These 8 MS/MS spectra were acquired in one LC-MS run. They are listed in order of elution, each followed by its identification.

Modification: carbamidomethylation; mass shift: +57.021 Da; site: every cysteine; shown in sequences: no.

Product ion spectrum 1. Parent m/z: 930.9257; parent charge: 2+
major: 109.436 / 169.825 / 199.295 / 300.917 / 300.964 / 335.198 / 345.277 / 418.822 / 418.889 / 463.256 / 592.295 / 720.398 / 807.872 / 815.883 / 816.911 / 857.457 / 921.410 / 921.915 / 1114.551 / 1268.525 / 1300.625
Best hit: NDSNEWEQHKEQSTK at M+1 [0.95]
Molecular formula: C76H114N24O31
Calculated monoisotopic mass: 1858.8082 Da
Bonds covered: 8 of 14
Observed mass: 1859.837 Da (M+1 peak)
Stretches of unproven order: N1-D2, S3-E5, E7-Q8, S13-K15
Fragment assignments: {"y3": 335.198, "y4": 463.256, "y5": 592.295, "y6": 720.398, "y7": 857.457, "y9": 1114.551, "y10": 1300.625, "y13++": 815.883, "b10": 1268.525, "parent-H2O++": 921.410, "parent-NH3++": 921.915}

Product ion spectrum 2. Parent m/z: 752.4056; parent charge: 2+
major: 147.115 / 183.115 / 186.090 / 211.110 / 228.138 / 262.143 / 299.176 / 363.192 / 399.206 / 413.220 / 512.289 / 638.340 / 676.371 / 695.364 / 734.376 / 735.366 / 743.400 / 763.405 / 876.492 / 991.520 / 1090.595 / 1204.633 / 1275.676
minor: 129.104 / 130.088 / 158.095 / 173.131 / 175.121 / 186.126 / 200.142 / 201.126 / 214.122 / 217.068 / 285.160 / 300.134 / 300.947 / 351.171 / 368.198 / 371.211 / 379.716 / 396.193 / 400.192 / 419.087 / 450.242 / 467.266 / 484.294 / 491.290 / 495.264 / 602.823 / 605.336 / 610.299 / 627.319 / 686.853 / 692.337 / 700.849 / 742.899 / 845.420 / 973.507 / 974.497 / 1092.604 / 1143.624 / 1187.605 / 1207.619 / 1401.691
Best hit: INANVDLSANKTDK at M+1 [0.99]
Molecular formula: C62H107N19O24
Calculated monoisotopic mass: 1501.7736 Da
Bonds covered: 13 of 13
Observed mass: 1502.797 Da (M+1 peak)
Stretches of unproven order: none
Fragment assignments: {"y1": 147.115, "y2": 262.143, "y3": 363.192, "y4": 491.290, "y5": 605.336, "y6": 676.371, "y7": 763.405, "y8": 876.492, "y9": 991.520, "y10": 1090.595, "y11": 1204.633, "y11++": 602.823, "y12": 1275.676, "y12++": 638.340, "y13++": 695.364, "b2": 228.138, "b3": 299.176, "b4": 413.220, "b5": 512.289, "b6": 627.319, "y1-H2O": 129.104, "y1-NH3": 130.088, "y9-H2O": 973.507, "y9-NH3": 974.497, "y11-NH3": 1187.605, "y13-NH3++": 686.853, "b2-NH3": 211.110, "b4-NH3": 396.193, "b5-NH3": 495.264, "b6-NH3": 610.299, "a2": 200.142, "a5": 484.294, "parent-H2O++": 742.899, "parent-NH3++": 743.400, "internal NA-CO": 158.095, "internal LS-CO": 173.131, "internal LS-H2O": 183.115, "internal NA": 186.090, "internal NV-CO": 186.126, "internal LS": 201.126, "internal NV": 214.122, "internal ANV": 285.160, "internal NAN": 300.134, "internal NANV": 399.206, "internal ANVD": 400.192}

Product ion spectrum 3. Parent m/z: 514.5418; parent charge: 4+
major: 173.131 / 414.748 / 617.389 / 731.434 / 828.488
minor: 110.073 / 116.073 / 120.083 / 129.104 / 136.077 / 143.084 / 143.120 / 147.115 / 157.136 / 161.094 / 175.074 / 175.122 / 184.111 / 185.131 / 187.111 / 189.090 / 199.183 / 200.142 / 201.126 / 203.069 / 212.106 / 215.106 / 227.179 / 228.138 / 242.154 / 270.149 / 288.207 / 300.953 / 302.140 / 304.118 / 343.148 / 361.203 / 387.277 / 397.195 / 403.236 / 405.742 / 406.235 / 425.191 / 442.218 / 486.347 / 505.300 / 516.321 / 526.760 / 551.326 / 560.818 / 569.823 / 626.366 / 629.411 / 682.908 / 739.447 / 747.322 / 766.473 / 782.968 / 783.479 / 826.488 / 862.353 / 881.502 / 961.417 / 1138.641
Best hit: TSDVSSILIEKDHLIVER at M+1 [0.90]
Molecular formula: C89H152N24O31
Calculated monoisotopic mass: 2053.1055 Da
Bonds covered: 15 of 17
Observed mass: 2054.138 Da (M+1 peak)
Stretches of unproven order: T1-S2, V16-E17
Fragment assignments: {"y1": 175.122, "y3": 403.236, "y4": 516.321, "y5": 629.411, "y6": 766.473, "y7": 881.502, "y8++": 505.300, "y9": 1138.641, "y9++": 569.823, "y10++": 626.366, "y11++": 682.908, "y12++": 739.447, "y13++": 782.968, "y14++": 826.488, "y14+++": 551.326, "b2": 189.090, "b3": 304.118, "y9-H2O++": 560.818, "a2": 161.094, "immonium H": 110.073}

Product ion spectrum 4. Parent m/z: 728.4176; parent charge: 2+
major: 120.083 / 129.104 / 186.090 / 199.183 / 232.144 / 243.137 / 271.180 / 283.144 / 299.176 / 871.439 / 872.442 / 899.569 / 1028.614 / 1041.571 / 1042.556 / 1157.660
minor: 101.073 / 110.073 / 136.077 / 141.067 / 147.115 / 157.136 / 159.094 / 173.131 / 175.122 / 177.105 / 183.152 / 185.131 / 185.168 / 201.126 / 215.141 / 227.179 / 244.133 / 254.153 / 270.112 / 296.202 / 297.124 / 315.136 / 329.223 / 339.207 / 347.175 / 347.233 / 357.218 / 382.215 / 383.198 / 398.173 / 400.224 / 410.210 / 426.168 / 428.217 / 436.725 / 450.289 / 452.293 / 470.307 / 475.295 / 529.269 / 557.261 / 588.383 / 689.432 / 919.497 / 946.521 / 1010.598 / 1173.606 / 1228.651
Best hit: GGALEEPITIQSIK [0.99]
Molecular formula: C64H110N16O22
Calculated monoisotopic mass: 1454.7981 Da
Bonds covered: 9 of 13
Observed mass: 1454.821 Da
Stretches of unproven order: G1-A3, P7-I8, S12-I13
Fragment assignments: {"y1": 147.115, "y3": 347.233, "y4": 475.295, "y5": 588.383, "y6": 689.432, "y8": 899.569, "y8++": 450.289, "y9": 1028.614, "y10": 1157.660, "b3": 186.090, "b4": 299.176, "b5": 428.217, "b6": 557.261, "y1-H2O": 129.104, "y3-H2O": 329.223, "y9-H2O": 1010.598, "b5-H2O": 410.210, "a4": 271.180, "a5": 400.224, "a6": 529.269, "immonium Q": 101.073}

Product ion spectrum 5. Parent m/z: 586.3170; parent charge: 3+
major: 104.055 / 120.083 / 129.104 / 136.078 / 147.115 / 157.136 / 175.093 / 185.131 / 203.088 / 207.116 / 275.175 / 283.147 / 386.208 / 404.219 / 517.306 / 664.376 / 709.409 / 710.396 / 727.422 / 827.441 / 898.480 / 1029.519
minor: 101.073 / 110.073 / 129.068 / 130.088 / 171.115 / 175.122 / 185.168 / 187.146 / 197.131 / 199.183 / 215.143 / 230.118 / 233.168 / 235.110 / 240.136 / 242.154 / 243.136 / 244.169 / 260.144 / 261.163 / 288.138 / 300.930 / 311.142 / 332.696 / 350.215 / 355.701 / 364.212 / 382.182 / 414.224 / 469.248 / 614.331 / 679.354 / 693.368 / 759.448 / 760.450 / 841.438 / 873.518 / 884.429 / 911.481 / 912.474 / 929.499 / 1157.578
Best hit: QKTQLGAMAYFIEGAK at M+1 [0.99]
Molecular formula: C79H126N20O23S
Calculated monoisotopic mass: 1754.9025 Da
Bonds covered: 9 of 15
Observed mass: 1755.929 Da (M+1 peak)
Stretches of unproven order: Q1-L5, G6-A7, G14-A15
Fragment assignments: {"y1": 147.115, "y3": 275.175, "y4": 404.219, "y5": 517.306, "y6": 664.376, "y7": 827.441, "y7++": 414.224, "y8": 898.480, "y9": 1029.519, "y11": 1157.578, "b7": 727.422, "b7++": 364.212, "b9": 929.499, "y1-H2O": 129.104, "y1-NH3": 130.088, "y4-H2O": 386.208, "b2-NH3": 240.136, "b4-NH3": 469.248, "b7-H2O": 709.409, "b7-NH3": 710.396, "b7-NH3++": 355.701, "b8-NH3": 841.438, "b9-H2O": 911.481, "b9-NH3": 912.474, "a1": 101.073, "internal GA": 129.068, "internal LG": 171.115, "internal AM-CO": 175.093, "internal AM": 203.088, "internal AY-CO": 207.116, "internal IE-CO": 215.143, "internal TQ": 230.118, "internal FI-CO": 233.168, "internal AY": 235.110, "internal QL": 242.154, "internal IE": 243.136, "internal FI": 261.163, "internal YF-CO": 283.147, "internal YF": 311.142, "internal AYF": 382.182, "immonium M": 104.055, "immonium F": 120.083, "immonium Y": 136.078}

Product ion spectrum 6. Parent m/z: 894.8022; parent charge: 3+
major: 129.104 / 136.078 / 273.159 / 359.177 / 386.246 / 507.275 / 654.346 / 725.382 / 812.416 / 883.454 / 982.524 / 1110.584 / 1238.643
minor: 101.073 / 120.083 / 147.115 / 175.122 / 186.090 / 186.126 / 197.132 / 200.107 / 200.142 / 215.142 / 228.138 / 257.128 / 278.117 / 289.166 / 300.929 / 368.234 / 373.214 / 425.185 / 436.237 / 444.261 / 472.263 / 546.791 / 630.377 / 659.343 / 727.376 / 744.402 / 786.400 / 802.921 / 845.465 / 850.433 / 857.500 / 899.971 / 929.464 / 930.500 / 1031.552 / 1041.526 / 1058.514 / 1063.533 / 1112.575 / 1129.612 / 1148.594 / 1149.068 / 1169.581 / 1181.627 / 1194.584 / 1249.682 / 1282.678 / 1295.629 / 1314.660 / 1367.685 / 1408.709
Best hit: SGKIPFNISGQGQEGAQVASAFAFNR at M+1 [0.99]
Molecular formula: C118H181N35O37
Calculated monoisotopic mass: 2680.3358 Da
Bonds covered: 17 of 25
Observed mass: 2681.385 Da (M+1 peak)
Stretches of unproven order: S1-K3, P5-I8, S9-Q11, G12-Q13
Fragment assignments: {"y1": 175.122, "y2": 289.166, "y3": 436.237, "y4": 507.275, "y5": 654.346, "y6": 725.382, "y7": 812.416, "y8": 883.454, "y9": 982.524, "y10": 1110.584, "y11": 1181.627, "y12": 1238.643, "y13": 1367.685, "b3": 273.159, "b4": 386.246, "b8": 857.500, "b11": 1129.612, "b16++": 786.400, "b17++": 850.433, "b18++": 899.971, "y10-H2O++": 546.791, "b4-H2O": 368.234, "internal GQ": 186.090, "internal GK": 186.126, "internal AQ": 200.107, "internal NI-CO": 200.142, "internal NI": 228.138, "internal GAQ": 257.128, "internal PFN": 359.177, "internal IPFN": 472.263, "immonium Q": 101.073, "immonium F": 120.083}

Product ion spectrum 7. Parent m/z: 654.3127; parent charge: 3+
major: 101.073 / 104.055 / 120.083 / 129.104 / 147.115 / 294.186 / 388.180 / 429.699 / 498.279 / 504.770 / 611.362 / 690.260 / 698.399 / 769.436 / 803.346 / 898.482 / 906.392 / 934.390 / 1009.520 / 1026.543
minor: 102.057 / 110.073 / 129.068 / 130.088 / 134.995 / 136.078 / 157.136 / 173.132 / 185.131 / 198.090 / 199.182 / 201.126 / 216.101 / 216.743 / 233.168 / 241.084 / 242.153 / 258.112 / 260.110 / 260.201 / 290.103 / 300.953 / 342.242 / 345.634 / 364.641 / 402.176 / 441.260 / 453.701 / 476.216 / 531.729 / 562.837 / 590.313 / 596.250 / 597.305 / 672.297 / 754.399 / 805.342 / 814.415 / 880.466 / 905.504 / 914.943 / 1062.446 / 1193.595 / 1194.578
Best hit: MGDRDDLMQEASIGFFK at M+1 [0.99]
Molecular formula: C84H130N22O28S2
Calculated monoisotopic mass: 1958.8866 Da
Bonds covered: 12 of 16
Observed mass: 1959.916 Da (M+1 peak)
Stretches of unproven order: G2-D6
Fragment assignments: {"y1": 147.115, "y2": 294.186, "y3": 441.260, "y4": 498.279, "y5": 611.362, "y6": 698.399, "y7": 769.436, "y8": 898.482, "y9": 1026.543, "y16++": 914.943, "b6": 690.260, "b6++": 345.634, "b7": 803.346, "b7++": 402.176, "b8": 934.390, "b9": 1062.446, "b9++": 531.729, "b10++": 596.250, "y1-H2O": 129.104, "y1-NH3": 130.088, "y8-H2O": 880.466, "y9-NH3": 1009.520, "y9-H2O++": 504.770, "a8": 906.392, "internal SI-CO": 173.132, "internal SI": 201.126, "internal QE": 258.112, "internal MQ": 260.110, "immonium Q": 101.073, "immonium E": 102.057, "immonium M": 104.055, "immonium F": 120.083}

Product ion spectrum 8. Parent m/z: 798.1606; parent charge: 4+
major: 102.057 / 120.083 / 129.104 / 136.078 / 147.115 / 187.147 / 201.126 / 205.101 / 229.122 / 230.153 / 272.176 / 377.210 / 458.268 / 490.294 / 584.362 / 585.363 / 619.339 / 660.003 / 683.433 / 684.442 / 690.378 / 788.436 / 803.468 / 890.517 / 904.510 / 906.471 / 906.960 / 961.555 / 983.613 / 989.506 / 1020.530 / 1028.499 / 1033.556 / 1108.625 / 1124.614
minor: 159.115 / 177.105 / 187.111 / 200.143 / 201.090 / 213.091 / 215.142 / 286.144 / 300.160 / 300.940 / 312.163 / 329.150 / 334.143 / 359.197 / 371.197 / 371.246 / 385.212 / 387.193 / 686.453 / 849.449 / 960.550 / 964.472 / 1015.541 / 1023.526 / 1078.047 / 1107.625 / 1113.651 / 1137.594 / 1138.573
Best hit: TKEVPELDDELAKDIDN(deam)EVETLAELTEK at M+2 [0.90]
Molecular formula: C136H223N31O56
Calculated monoisotopic mass: 3186.5555 Da
Bonds covered: 13 of 27
Observed mass: 3188.613 Da (M+2 peak)
Stretches of unproven order: T1-K2, P5-D8, D9-E18, T26-E27
Fragment assignments: {"y1": 147.115, "y3": 377.210, "y4": 490.294, "y5": 619.339, "y6": 690.378, "y7": 803.468, "y8": 904.510, "y9": 1033.556, "y20++": 1138.573, "b2": 230.153, "b3": 359.197, "b4": 458.268, "b18++": 1028.499, "y1-H2O": 129.104, "y9-H2O": 1015.541, "immonium E": 102.057}

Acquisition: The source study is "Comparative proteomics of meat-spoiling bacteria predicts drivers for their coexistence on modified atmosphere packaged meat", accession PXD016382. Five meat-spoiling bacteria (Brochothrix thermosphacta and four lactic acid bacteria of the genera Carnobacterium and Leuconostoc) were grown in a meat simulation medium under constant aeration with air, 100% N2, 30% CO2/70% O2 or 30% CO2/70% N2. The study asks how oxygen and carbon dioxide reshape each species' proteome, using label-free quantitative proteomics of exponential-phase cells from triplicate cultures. The sample: material: bacterial cells; medium: meat simulation medium; time: exponential growth phase. Protease used: trypsin. Fragmentation was carried out by HCD, with Q Exactive HF-X as the instrument.